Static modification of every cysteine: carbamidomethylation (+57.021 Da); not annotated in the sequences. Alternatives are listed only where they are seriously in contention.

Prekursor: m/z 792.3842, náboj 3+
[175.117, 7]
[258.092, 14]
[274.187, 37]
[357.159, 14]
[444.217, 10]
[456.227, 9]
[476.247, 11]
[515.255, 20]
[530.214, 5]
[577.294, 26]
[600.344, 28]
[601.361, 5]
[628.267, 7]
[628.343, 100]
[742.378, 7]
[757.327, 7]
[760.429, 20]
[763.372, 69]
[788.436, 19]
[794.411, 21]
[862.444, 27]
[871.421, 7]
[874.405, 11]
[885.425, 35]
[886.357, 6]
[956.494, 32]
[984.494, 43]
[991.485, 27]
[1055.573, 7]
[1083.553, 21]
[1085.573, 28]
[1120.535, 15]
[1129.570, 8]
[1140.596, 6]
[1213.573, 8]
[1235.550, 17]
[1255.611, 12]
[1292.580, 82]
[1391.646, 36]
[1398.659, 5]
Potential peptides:
1. GRTEAIPCVVGDEEVWTSDVR (near certain)
Formula: C100H159N29O36S; Precursor error: +3.6 ppm; Share of listed intensity explained: 82%
Ions assigned:
[175.117, 7] "y1"
[258.092, 14] "internal PC"
[274.187, 37] "y2"
[357.159, 14] "internal PCV"
[444.217, 10] "b4"
[456.227, 9] "internal PCVV"
[476.247, 11] "y4"
[515.255, 20] "b5"
[530.214, 5] "unassigned"
[577.294, 26] "y5"
[600.344, 28] "a6"
[601.361, 5] "unassigned"
[628.267, 7] "unassigned"
[628.343, 100] "b6"
[742.378, 7] "unassigned"
[757.327, 7] "unassigned"
[760.429, 20] "unassigned"
[763.372, 69] "y6"
[788.436, 19] "unassigned"
[794.411, 21] "unassigned"
[862.444, 27] "y7"
[871.421, 7] "unassigned"
[874.405, 11] "y15++"
[885.425, 35] "b8"
[886.357, 6] "unassigned"
[956.494, 32] "a9"
[984.494, 43] "b9"
[991.485, 27] "y8"
[1055.573, 7] "a10"
[1083.553, 21] "b10"
[1085.573, 28] "unassigned"
[1120.535, 15] "y9"
[1129.570, 8] "unassigned"
[1140.596, 6] "b11"
[1213.573, 8] "unassigned"
[1235.550, 17] "y10"
[1255.611, 12] "b12"
[1292.580, 82] "y11"
[1391.646, 36] "y12"
[1398.659, 5] "unassigned"

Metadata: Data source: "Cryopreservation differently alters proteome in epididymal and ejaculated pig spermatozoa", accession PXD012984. The sample was taken from Sus scrofa domesticus. The study compares the proteome of fresh and frozen-thawed boar spermatozoa taken from the cauda epididymis and from the ejaculate of the same boars, which differ in how well they survive freezing. Four sperm sources (fresh and frozen-thawed, epididymal and ejaculated) were quantified by SWATH with three technical replicates each. The sample: material: spermatozoa. The protease used was trypsin. For these measurements the instrument was TripleTOF 5600.